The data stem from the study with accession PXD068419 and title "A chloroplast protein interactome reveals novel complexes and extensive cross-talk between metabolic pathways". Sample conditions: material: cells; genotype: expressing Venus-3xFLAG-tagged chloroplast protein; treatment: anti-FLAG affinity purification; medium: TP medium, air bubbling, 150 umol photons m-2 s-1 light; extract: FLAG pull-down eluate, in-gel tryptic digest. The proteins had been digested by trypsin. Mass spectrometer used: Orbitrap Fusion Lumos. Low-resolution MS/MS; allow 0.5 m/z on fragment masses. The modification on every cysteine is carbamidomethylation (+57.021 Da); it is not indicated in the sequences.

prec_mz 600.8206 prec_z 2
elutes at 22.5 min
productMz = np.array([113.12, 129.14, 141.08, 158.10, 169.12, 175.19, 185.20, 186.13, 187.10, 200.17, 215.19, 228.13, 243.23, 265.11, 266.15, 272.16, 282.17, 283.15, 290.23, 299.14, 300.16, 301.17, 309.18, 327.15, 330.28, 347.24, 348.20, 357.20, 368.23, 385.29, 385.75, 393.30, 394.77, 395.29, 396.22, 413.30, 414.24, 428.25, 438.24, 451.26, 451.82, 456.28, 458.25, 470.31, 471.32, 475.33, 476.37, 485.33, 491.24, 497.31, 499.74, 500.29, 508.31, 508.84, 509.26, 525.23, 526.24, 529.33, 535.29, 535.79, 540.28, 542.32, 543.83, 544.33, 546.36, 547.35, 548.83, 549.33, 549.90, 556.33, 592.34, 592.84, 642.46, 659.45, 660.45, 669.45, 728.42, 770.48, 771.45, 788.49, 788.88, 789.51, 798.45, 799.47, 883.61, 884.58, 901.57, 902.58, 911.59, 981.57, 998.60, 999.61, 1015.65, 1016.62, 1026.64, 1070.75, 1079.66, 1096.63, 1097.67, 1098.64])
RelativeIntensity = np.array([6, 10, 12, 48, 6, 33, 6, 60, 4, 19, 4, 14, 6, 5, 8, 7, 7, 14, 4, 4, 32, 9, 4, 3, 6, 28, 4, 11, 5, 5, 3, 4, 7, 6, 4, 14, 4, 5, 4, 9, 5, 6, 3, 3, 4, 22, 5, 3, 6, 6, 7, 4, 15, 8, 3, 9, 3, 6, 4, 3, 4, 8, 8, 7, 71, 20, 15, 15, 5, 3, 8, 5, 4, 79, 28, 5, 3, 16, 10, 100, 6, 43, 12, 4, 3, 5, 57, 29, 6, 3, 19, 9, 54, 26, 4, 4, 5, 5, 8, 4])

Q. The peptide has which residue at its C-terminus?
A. It is arginine (R).

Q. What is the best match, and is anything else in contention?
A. NANLEIAKGDR [99%]

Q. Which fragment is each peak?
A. 158.10 a2, 169.12 b2-NH3, 175.19 y1, 186.13 b2, 282.17 b3-H2O, 283.15 b3-NH3, 290.23 y2, 300.16 b3, 347.24 y3, 385.29 a4, 395.29 b4-H2O, 413.30 b4, 414.24 b4 isotope, 451.26 y8++, 458.25 y4-NH3, 475.33 y4, 476.37 y4 isotope, 508.31 y9++, 525.23 b5-NH3, 526.24 b5-NH3 isotope, 529.33 y5-NH3, 542.32 b5, 546.36 y5, 547.35 y5 isotope, 642.46 y6-NH3, 659.45 y6, 660.45 y6 isotope, 770.48 y7-H2O, 788.49 y7, 884.58 y8-NH3, 901.57 y8, 902.58 y8 isotope, 911.59 b9, 998.60 y9-NH3 or a10, 1015.65 y9, 1016.62 y9 isotope, 1026.64 b10

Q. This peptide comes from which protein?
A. ABC transporter domain-containing protein (CHLRE_08g372250v5, A0A2K3DH98), residues 462 to 472.